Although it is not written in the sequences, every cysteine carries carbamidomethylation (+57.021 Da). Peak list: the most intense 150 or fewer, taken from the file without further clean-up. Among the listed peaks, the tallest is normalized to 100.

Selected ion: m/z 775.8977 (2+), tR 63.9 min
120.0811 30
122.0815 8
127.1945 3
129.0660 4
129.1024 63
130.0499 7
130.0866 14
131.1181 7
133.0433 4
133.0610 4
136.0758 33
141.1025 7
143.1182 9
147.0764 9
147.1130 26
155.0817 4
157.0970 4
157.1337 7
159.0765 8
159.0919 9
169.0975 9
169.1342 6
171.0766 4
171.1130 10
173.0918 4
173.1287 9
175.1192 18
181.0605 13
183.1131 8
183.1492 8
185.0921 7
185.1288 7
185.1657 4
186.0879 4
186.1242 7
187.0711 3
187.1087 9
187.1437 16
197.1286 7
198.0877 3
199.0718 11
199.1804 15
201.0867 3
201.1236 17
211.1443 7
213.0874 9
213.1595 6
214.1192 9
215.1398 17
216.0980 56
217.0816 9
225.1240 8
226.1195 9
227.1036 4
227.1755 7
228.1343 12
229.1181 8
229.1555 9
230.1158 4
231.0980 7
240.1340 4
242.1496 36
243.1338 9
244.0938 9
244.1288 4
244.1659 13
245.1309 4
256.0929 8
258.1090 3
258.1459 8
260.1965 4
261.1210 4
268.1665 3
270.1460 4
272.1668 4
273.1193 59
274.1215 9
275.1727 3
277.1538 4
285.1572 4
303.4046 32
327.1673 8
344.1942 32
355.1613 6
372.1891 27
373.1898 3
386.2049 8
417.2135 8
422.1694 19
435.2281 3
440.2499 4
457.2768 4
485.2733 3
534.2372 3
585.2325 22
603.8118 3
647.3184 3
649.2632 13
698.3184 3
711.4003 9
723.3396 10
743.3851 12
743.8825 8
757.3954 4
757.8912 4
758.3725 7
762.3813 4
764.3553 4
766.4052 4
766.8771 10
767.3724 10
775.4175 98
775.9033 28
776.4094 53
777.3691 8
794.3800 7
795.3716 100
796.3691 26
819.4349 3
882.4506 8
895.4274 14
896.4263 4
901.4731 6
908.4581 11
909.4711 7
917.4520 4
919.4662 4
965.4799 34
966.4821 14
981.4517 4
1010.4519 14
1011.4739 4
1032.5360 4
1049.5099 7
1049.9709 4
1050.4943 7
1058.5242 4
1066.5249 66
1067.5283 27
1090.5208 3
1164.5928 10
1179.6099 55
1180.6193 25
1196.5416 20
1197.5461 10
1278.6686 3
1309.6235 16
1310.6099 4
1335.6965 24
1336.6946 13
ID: SQGVITGLPLYCDK
Conf.: 99%
Other candidates: -
Modifications: only the fixed ones | Precursor error: -0.1 ppm | Matched intensity: 52% | Observed mass: 1549.781 Da | Residues the ladder does not order: S1-Q2, C12-D13
Fragment ions:
795.3716 → y6+
1066.5249 → y9+
129.1024 → y1-H2O+
273.1193 → b3+
216.0980 → b2+
1179.6099 → y10+
965.4799 → y8+
136.0758 → Imm-Y
344.1942 → a4+
775.9033 → prec++
372.1891 → b4+
1067.5283 → y9+ iso1
147.1130 → y1+
796.3691 → y6+ iso1
1180.6193 → y10+ iso1
1335.6965 → y12+
585.2325 → y4+
422.1694 → y3+
215.1398 → internal-IT
187.1437 → internal-IT-CO
966.4821 → y8+ iso1
130.0866 → y1-NH3+
649.2632 → internal-PLYCD
1336.6946 → y12+ iso1
908.4581 → y7+
199.0718 → b2-NH3+
171.1130 → internal-GL
274.1215 → b3+ iso1
143.1182 → internal-GL-CO
159.0765 → internal-TG
183.1492 → internal-LP-CO
256.0929 → b3-NH3+
1049.5099 → y9-NH3+
197.1286 → internal-IT-H2O
211.1443 → internal-LP
355.1613 → b4-NH3+
213.1595 → internal-VI
457.2768 → a5+
133.0433 → Imm-C(cam)
185.1657 → internal-VI-CO
244.1288 → y2-H2O+
277.1538 → internal-LY
285.1572 → internal-QGV
157.0970 → internal-GV
186.0879 → internal-QG
198.0877 → b2-H2O+
534.2372 → internal-PLYC
268.1665 → internal-GLP
698.3184 → y5+
373.1898 → b4+ iso1
485.2733 → b5+
1278.6686 → y11+

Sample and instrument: Enzyme used for proteolysis: trypsin. Fragmentation type: HCD.